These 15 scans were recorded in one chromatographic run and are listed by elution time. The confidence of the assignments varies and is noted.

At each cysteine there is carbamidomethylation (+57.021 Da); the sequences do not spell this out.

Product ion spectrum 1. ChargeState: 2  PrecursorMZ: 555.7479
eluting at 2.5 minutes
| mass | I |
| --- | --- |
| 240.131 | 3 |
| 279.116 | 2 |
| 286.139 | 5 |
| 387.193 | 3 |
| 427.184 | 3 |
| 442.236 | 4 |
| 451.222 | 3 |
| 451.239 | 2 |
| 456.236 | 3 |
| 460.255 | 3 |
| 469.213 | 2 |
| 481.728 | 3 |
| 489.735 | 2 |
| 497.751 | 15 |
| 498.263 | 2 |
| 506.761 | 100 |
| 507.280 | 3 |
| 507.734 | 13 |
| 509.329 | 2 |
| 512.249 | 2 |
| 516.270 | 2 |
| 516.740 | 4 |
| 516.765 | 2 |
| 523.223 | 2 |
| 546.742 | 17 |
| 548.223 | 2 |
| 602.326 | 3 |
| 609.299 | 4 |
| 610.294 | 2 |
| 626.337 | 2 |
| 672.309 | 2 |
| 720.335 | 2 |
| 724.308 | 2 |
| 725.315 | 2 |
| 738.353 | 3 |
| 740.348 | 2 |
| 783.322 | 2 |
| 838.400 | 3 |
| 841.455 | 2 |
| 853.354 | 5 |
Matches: {"EKEPS(+79.97)RER": "75%", "none of these": "25%"}
Neutral mass: 1109.481 Da
Annotated peaks: 460.255 y3+, 724.308 y5+, 853.354 y6+, 427.184 y6++, 387.193 b3+, 626.337 y5-H3PO4+, 442.236 y7-H3PO4++, 240.131 b2-H2O+, 838.400 b7-H3PO4+, 506.761 parent-H3PO4++, 546.742 parent-H2O++

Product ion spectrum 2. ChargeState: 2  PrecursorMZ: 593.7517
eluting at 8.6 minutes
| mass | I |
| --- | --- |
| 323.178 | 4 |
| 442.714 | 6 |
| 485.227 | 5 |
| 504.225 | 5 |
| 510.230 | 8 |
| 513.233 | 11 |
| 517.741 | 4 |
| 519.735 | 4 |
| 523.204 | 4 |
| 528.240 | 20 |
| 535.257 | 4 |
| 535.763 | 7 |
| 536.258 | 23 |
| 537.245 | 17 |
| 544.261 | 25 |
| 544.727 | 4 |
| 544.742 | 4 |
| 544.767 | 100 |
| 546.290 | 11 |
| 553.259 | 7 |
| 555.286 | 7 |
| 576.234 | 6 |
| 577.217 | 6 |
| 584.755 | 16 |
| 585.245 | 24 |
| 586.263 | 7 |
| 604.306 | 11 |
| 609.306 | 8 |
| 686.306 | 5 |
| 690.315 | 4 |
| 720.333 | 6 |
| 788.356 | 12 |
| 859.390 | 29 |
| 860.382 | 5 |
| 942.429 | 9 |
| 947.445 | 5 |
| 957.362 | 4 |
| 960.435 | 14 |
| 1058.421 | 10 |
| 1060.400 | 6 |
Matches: {"KTAS(+79.97)DSNLDR": "85%", "none of these": "15%"}
Modified residues: phosphorylation on S4; Molecular formula: C43H76N15O22P; Mass error: -11.7 ppm; Share of listed intensity explained: 49%; Bond coverage: 3 of 9; Protein's organism: Homo sapiens; Neutral mass: 1185.489 Da
Annotated peaks: 604.306 y5+, 957.362 y8+, 1058.421 y9+, 788.356 y7-H3PO4+, 859.390 y8-H3PO4+, 960.435 y9-H3PO4+, 485.227 b5-H3PO4+, 686.306 b7-H3PO4+, 544.767 parent-H3PO4++, 584.755 parent-H2O++, 585.245 parent-NH3++

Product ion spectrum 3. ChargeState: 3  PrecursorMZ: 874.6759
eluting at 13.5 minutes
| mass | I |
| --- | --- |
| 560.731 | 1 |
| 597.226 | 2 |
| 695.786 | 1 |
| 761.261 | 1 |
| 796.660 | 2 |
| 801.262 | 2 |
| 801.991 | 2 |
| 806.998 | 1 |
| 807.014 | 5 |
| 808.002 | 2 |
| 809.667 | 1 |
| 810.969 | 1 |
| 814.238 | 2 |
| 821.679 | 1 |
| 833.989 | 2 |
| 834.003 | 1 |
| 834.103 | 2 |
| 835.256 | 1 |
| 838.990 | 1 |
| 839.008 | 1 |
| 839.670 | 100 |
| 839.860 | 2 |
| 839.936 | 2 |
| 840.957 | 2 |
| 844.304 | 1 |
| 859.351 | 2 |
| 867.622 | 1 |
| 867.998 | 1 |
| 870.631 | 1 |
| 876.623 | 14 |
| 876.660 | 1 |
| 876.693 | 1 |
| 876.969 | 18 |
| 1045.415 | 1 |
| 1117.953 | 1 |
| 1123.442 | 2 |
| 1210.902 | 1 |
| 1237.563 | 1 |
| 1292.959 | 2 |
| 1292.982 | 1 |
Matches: no peptide assigned
Neutral mass: 2621.006 Da

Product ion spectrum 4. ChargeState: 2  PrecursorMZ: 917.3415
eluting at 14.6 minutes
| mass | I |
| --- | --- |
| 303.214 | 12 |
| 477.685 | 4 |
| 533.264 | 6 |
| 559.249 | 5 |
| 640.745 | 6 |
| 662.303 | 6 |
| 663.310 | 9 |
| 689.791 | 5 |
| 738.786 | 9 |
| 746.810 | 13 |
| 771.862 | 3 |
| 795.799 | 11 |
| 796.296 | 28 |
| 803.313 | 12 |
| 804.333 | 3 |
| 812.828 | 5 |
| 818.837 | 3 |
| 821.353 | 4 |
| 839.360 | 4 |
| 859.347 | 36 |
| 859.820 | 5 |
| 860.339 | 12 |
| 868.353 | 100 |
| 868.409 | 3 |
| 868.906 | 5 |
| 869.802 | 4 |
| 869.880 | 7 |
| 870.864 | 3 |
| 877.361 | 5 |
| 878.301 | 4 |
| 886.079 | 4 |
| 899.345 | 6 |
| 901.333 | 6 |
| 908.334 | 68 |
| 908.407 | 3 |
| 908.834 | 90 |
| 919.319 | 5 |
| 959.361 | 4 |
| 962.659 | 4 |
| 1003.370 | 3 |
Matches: no confident match
Neutral mass: 1832.668 Da

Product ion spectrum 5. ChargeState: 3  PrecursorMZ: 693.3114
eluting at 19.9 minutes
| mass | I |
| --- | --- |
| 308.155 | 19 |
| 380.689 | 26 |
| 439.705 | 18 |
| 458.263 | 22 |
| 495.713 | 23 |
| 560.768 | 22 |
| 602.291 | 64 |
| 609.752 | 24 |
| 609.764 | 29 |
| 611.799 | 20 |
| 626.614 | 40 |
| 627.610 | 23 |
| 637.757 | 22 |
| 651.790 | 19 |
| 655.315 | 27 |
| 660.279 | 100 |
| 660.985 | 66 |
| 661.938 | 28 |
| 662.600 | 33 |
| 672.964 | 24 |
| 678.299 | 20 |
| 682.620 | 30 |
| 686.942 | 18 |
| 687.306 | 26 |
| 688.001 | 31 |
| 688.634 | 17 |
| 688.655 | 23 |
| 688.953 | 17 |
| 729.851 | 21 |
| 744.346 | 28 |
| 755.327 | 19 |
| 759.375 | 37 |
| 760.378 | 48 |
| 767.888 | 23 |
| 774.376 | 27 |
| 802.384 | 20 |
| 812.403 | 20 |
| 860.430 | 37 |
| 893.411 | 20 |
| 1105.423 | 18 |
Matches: {"S(+79.97)PPREGSQGELTPANSQSR": "50%", "SPPREGS(+79.97)QGELTPANSQSR": "10%", "none of these": "40%"}
Positional isomers that this scan does not fully resolve.
Neutral mass: 2076.912 Da
Annotated peaks, taking the likeliest candidate: 759.375 y7+, 860.430 y8+, 1105.423 b10+, 609.764 b11++, 660.279 b12++, 439.705 b9-H3PO4++, 560.768 b11-H3PO4++, 687.306 parent-H2O+++, 655.315 PREGSQ internal

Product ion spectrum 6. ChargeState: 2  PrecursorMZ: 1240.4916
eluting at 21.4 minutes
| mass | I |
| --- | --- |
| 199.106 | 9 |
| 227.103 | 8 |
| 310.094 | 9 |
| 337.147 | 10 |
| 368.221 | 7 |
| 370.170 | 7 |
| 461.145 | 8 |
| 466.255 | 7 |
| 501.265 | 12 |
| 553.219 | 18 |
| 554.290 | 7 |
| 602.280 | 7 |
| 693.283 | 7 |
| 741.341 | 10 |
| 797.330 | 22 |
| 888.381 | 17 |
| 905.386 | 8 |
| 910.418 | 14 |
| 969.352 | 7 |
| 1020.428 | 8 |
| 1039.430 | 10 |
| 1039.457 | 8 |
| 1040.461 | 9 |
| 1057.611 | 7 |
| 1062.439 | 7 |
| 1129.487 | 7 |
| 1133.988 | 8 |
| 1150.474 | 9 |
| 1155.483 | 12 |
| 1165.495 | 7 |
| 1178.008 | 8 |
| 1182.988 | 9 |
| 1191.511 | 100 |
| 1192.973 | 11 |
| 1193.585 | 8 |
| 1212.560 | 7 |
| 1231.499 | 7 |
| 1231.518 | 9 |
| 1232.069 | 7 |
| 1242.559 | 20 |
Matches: no reliable match
Neutral mass: 2478.969 Da

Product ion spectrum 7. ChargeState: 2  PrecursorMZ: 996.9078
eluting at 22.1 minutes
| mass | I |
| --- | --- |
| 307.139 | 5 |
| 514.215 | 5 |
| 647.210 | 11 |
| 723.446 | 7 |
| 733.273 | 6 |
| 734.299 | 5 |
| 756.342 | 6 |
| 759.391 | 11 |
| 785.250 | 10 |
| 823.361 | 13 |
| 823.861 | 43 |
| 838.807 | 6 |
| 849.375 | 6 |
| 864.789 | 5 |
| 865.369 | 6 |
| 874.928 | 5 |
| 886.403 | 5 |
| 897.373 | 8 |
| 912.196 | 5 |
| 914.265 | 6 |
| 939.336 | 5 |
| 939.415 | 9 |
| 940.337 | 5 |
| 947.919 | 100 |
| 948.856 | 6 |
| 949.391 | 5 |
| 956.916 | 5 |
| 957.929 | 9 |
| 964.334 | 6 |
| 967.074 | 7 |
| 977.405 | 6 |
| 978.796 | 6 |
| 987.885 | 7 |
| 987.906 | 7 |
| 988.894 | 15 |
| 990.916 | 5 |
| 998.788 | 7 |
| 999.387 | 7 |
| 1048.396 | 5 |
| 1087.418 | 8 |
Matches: no confident match
Neutral mass: 1991.801 Da

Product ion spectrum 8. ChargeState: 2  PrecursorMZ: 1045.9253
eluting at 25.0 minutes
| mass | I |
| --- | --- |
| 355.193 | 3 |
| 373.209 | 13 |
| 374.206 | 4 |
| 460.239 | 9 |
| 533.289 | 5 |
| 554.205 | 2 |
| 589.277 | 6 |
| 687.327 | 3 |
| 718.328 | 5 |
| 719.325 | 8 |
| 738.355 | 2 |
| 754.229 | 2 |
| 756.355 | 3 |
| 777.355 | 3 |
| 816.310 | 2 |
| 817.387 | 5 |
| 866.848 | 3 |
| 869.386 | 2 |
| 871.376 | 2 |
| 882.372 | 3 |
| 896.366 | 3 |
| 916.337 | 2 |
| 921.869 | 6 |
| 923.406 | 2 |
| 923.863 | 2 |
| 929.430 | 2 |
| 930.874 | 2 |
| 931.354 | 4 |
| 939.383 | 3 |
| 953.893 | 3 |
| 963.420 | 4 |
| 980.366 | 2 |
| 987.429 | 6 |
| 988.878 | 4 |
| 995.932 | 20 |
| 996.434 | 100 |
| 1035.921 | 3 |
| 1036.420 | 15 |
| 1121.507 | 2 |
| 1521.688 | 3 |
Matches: unassigned
Neutral mass: 2089.836 Da

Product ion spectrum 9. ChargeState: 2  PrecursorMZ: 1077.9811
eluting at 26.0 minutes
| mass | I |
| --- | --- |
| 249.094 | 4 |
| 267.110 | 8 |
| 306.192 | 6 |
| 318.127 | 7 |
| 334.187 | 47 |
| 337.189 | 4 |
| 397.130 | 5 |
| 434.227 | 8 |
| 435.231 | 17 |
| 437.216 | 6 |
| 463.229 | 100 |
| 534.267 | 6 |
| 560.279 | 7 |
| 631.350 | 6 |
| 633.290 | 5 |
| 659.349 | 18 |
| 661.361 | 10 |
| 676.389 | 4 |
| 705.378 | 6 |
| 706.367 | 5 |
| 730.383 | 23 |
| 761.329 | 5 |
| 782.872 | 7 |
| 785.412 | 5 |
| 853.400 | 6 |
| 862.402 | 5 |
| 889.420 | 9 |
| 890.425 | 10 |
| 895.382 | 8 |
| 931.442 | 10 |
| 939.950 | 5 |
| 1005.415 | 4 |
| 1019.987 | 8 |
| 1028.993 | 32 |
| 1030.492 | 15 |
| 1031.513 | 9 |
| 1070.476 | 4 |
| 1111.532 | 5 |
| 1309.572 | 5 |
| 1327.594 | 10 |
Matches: {"ISM(+15.99)IS(+79.97)PPQDGRM(+15.99)APCARR": "30%", "IS(+79.97)M(+15.99)ISPPQDGRM(+15.99)APCARR": "25%", "none of these": "45%"}
Positional isomers that this scan does not fully resolve.
Neutral mass: 2153.948 Da
Annotated peaks, taking the likeliest candidate: 659.349 y5+, 730.383 y6+, 1327.594 b12-H3PO4+, 1028.993 parent-H3PO4++

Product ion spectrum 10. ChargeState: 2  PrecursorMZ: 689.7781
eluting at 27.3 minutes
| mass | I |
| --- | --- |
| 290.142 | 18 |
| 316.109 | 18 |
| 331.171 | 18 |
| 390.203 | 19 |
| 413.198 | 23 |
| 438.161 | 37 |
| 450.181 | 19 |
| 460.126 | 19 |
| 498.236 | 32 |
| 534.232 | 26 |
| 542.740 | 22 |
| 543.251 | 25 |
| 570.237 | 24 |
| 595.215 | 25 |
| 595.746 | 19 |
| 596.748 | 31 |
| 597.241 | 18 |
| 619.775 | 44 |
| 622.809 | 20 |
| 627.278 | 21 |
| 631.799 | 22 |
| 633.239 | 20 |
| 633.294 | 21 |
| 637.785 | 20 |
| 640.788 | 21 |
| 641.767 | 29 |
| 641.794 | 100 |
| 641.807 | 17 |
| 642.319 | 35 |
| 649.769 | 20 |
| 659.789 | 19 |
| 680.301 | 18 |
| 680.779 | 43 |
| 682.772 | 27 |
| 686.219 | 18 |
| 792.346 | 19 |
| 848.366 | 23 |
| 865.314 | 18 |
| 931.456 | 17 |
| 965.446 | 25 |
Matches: none found
Neutral mass: 1377.542 Da

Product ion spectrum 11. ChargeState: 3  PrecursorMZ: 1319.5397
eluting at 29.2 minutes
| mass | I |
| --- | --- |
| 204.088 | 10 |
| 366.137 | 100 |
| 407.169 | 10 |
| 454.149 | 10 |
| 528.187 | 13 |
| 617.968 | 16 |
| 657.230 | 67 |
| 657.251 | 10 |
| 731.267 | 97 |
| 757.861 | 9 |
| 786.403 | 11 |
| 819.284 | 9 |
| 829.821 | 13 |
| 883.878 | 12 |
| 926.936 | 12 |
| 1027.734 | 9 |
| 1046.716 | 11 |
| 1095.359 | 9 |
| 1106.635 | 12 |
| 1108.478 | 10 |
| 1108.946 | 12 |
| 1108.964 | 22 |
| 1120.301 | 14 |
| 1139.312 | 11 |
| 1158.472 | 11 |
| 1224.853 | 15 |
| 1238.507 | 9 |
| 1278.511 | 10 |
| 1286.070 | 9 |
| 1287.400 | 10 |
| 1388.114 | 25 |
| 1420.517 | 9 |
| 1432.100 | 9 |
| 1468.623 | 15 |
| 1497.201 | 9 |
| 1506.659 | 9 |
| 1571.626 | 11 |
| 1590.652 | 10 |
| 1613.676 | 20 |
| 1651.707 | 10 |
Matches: not identified
Neutral mass: 3955.597 Da

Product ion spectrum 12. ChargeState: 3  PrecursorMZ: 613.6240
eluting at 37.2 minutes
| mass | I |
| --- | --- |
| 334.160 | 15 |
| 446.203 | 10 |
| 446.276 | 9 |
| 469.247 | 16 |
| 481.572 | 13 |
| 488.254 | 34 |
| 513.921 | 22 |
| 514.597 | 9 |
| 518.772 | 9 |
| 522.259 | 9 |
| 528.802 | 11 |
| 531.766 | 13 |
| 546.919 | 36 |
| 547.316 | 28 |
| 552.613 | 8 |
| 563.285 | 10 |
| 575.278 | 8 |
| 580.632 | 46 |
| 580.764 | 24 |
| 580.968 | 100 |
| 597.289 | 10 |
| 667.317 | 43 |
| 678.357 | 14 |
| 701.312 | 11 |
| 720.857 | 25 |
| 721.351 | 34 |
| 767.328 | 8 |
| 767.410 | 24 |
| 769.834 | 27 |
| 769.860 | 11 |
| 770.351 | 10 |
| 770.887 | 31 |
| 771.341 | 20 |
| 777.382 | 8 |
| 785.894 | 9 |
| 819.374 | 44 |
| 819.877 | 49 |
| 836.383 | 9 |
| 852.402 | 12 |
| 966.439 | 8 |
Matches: {"VTSVSSDSQTGMDRSPGK": "55%", "none of these": "45%"}
Neutral mass: 1837.850 Da
Annotated peaks: 819.877 y16++, 546.919 y16+++, 769.834 b15++

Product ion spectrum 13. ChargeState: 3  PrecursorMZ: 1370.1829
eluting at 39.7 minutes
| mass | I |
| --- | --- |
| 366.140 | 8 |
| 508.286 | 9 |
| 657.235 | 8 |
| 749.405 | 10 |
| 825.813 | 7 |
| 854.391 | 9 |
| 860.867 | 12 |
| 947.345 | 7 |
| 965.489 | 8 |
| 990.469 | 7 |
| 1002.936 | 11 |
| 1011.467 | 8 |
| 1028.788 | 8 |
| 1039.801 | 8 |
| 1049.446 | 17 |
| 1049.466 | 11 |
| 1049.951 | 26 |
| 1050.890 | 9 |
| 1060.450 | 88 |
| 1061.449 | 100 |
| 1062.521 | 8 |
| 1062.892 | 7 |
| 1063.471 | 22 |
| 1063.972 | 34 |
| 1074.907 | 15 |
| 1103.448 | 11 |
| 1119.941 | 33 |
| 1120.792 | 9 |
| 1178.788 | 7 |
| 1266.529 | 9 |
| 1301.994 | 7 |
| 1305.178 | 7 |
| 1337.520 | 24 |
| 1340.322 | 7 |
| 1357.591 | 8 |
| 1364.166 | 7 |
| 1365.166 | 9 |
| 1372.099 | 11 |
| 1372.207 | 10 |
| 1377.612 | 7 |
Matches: unidentified
Neutral mass: 4107.527 Da

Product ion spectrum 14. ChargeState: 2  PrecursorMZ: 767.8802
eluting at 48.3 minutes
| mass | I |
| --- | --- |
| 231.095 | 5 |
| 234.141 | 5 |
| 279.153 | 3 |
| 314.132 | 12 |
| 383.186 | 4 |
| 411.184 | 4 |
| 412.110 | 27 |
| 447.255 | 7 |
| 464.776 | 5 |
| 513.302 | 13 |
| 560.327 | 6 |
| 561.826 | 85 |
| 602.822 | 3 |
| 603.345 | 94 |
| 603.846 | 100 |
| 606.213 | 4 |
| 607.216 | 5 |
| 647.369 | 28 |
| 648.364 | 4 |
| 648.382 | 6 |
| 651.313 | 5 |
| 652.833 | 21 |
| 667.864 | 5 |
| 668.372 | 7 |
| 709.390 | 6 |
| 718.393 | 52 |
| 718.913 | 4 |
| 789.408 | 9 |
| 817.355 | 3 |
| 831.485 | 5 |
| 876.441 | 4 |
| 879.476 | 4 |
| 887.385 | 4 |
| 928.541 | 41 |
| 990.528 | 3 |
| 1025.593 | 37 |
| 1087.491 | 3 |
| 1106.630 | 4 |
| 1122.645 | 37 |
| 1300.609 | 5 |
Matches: unknown
Neutral mass: 1533.746 Da

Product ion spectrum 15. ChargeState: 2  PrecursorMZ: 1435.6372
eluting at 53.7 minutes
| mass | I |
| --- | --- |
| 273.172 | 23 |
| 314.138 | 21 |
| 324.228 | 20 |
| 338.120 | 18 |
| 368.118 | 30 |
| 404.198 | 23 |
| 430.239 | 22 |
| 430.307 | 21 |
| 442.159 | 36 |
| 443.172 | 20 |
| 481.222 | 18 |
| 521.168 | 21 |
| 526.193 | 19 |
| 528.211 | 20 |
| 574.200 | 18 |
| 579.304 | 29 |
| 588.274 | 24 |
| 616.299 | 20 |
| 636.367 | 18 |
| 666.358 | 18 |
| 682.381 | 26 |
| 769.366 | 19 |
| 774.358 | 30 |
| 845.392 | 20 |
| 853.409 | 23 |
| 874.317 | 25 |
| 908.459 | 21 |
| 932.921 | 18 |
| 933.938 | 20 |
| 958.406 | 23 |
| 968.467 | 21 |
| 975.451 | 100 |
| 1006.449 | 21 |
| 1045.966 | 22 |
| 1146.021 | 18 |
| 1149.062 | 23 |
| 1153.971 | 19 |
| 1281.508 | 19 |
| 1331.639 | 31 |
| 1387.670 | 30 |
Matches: no peptide assigned
Neutral mass: 2869.260 Da

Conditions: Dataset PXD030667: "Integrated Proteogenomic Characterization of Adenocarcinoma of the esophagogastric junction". This sample is of Homo sapiens origin. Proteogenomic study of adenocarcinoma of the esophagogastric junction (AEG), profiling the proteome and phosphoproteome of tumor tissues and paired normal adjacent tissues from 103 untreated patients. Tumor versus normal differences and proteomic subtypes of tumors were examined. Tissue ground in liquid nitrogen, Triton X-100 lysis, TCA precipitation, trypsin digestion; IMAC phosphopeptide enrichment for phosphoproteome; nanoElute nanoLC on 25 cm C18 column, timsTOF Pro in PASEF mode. The sample was digested using trypsin.